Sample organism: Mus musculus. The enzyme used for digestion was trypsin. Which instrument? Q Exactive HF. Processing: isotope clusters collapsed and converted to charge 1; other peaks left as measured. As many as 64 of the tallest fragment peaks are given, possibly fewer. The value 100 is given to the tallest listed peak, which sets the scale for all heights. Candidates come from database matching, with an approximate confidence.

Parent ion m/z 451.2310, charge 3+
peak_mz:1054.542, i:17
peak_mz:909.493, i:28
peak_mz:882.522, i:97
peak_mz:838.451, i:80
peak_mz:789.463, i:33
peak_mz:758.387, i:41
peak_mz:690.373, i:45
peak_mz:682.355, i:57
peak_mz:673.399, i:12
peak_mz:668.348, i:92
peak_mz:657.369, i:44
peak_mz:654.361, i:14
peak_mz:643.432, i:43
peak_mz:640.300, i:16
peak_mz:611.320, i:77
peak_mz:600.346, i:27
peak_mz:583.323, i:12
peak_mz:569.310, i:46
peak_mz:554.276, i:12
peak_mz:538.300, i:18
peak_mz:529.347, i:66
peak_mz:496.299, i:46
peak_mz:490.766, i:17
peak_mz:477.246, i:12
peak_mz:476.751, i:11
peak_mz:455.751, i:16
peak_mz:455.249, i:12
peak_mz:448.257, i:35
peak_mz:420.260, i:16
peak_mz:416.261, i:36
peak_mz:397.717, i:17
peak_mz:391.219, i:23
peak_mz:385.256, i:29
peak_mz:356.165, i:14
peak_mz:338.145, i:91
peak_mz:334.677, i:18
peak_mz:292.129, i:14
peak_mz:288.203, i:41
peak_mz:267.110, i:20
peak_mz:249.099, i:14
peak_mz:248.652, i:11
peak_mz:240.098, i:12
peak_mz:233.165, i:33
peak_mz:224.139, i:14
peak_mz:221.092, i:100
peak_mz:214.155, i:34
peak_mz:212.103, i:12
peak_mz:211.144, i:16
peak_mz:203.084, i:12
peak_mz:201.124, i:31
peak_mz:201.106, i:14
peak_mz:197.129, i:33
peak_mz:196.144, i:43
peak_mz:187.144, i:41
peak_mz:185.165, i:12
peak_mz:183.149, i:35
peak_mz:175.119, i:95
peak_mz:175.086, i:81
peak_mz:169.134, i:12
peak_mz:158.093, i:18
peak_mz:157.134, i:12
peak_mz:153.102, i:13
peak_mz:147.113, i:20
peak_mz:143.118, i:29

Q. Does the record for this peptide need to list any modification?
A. The answer is yes: cyclisation to pyroglutamate on the N-terminus and oxidation on M3.

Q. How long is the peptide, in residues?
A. 13 residues in total.

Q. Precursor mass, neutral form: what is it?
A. Evaluating 3 × (m/z − 1.00728) gives 1350.671 Da.

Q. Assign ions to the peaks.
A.
158.09: y1-NH3
175.12: y1
197.13: a2
248.65: y4^2
334.68: y6^2
391.22: y7^2
455.25: y9^2
490.77: y10^2
496.30: y4
611.32: y5
668.35: y6
838.45: y8
909.49: y9

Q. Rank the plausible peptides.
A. (pyro)-QIM(ox)AAGLGDHLAR
Chance of being right: 99%

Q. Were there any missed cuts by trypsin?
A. No, none.

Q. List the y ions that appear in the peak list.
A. y1, y4, y5, y6, y7, y8, y9 and y10.